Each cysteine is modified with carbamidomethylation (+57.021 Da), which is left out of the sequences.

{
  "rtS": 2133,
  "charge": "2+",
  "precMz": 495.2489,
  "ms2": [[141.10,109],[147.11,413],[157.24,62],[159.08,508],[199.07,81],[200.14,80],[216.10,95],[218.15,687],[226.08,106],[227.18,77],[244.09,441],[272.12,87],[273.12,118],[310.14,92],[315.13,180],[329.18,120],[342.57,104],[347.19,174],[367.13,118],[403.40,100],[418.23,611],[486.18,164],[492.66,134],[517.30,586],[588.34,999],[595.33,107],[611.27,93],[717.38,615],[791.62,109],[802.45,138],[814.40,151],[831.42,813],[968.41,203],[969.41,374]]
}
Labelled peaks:
147.11	y1
159.08	b2
216.10	internal-NE-28
218.15	y2
226.08	internal-NE-18
244.09	internal-NE
272.12	internal-AEA
273.12	b3
315.13	internal-ANE
329.18	y3-18
347.19	y3
418.23	y4
517.30	y5
588.34	y6
717.38	y7
814.40	y8-17
831.42	y8
Call: SANEAVAEAK
P(correct): 0.99
Not ruled out: -
PTMs: none | Formula: C40H68N12O17 | Precursor error: +0.7 ppm | Explained intensity: 76% | Bonds covered: 8 of 9 | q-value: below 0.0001 | Organism: Bdellovibrio bacteriovorus | Neutral mass: 988.483 Da | Residues whose order the peaks leave open: S1-A2

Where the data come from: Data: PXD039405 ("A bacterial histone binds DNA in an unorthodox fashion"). The sample: organism: Bdellovibrio bacteriovorus; material: cells; extract: whole cell extract; method: Q Exactive, HCD, 120 min gradient. Digestion of the proteins employed trypsin. Precursors were fragmented using HCD.